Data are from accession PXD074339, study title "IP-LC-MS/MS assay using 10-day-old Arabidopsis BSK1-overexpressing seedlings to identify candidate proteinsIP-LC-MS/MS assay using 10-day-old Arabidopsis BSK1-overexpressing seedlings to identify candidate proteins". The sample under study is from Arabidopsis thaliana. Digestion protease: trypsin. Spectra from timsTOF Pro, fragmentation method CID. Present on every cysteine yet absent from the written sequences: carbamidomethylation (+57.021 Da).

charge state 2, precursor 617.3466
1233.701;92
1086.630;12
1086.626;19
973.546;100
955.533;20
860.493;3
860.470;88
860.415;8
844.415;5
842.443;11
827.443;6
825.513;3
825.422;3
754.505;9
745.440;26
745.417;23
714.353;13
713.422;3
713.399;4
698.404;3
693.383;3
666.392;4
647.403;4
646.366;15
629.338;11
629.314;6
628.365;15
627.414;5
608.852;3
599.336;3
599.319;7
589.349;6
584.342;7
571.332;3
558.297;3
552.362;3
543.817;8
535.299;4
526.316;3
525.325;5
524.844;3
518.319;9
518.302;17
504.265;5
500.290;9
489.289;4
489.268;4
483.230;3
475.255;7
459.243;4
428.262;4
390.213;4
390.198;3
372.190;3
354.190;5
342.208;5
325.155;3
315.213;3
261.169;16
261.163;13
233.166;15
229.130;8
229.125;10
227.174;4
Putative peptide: FLIDVQKQDK
ID confidence: 98%
Alternatives: none
PTMs: none
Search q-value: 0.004
Observed mass: 1232.679 Da
Stretches of unproven order: Q8-K10
Fragment ions:
- y3 +QDK, 390.198
- y4 +K, 518.302
- y5 +Q, 646.366
- y6 +V, 745.417
- y7 +D, 860.470
- y8 +I, 973.546
- y9 +L, 1086.626
- y9 2+, 543.817
- b2 +FL, 261.163
- b4 +ID, 489.268
- y3-H2O, 372.190
- y4-H2O, 500.290
- y5-NH3, 629.314
- y7-H2O, 842.443
- y9-NH3 2+, 535.299
- b6-H2O, 698.404
- b8-NH3, 955.533
- a2, 233.166
- p, 1233.701
- internal LID, 342.208